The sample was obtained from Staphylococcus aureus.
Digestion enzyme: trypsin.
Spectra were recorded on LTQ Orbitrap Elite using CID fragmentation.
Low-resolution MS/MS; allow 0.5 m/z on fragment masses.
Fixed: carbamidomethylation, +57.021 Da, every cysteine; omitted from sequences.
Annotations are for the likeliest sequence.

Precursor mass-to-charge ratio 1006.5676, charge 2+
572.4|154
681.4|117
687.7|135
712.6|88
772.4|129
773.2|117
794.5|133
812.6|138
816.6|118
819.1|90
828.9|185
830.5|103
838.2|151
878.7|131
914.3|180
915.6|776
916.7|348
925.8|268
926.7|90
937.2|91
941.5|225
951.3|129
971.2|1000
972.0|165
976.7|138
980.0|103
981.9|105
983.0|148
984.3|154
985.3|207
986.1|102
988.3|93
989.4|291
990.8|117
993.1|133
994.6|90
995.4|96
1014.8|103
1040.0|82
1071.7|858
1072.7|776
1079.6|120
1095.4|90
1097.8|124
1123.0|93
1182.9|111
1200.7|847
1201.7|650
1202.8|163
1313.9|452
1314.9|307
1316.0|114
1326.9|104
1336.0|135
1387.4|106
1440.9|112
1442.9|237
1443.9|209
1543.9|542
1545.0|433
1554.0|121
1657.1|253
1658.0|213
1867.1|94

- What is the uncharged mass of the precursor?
  Computed: 2011.121 Da. Method: (m/z − 1.00728) × 2.

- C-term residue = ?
  The residue is lysine (K).

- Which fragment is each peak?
  y5 at 572.4; y6 +D at 687.7; y7 +E at 816.6; y8 +V at 915.6; y9 +V at 1014.8; y10 +G at 1071.7; y11 +E at 1200.7; y12 +I at 1313.9; y13 +E at 1442.9; y14 +T at 1543.9; y14++ at 772.4; y15 +I at 1657.1; y16++ +V at 878.7; y17++ +A at 914.3; b8 at 812.6; b9 +E at 941.5; b11 +GV at 1097.8; b14 +VED at 1440.9; b15 +I at 1554.0; b7-H2O at 681.4; b8-H2O at 794.5; b11-H2O at 1079.6; y8 M+1 at 916.7; y11 M+1 at 1201.7; y12 M+1 at 1314.9; y13 M+1 at 1443.9; y14 M+1 at 1545.0; y15 M+1 at 1658.0

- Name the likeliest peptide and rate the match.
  {"GQAVITEIEGVVEDIKLAK": "99%"}

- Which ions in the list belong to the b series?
  b8, b9, b11, b14 and b15.

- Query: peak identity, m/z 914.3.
  Peak at m/z 914.3, assigned y17++: the last 17 residues (AVITEIEGVVEDIKLAK), charge 2+.

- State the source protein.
  DNA-directed RNA polymerase subunit beta' (rpoC, P0C1T4), residues 971 to 989 (other genes whose proteins hold it: 1).

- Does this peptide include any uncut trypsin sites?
  The sequence shows 1: after K16.